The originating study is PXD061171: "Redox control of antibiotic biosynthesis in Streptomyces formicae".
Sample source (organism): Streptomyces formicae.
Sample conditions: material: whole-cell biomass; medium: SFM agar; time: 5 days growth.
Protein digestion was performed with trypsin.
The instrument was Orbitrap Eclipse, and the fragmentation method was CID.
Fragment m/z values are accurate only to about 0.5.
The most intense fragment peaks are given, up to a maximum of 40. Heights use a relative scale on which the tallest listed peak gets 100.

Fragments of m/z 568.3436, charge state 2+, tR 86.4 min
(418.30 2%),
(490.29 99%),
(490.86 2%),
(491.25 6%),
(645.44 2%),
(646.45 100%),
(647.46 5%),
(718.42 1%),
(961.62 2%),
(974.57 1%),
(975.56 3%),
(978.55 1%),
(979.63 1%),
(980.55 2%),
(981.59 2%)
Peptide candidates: {"[+304.2071]-LLDPFAR": "98%"}
Mods: a TMTpro tag on the N-terminus
Precursor mass error: +0.4 ppm
Cleavages seen: 3 of 6
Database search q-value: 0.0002
From protein: Acetylornithine aminotransferase (KY5_0298c, A0A291Q1E7)
Organism: Streptomyces formicae
Observed mass: 1134.673 Da
Stretches of unproven order: L2-D3, P4-A6
Ions assigned: 418.30 [b(1)], 490.29 [y(4)], 646.45 [b(3)], 647.46 [b(3) M+1], 961.62 [b(6)]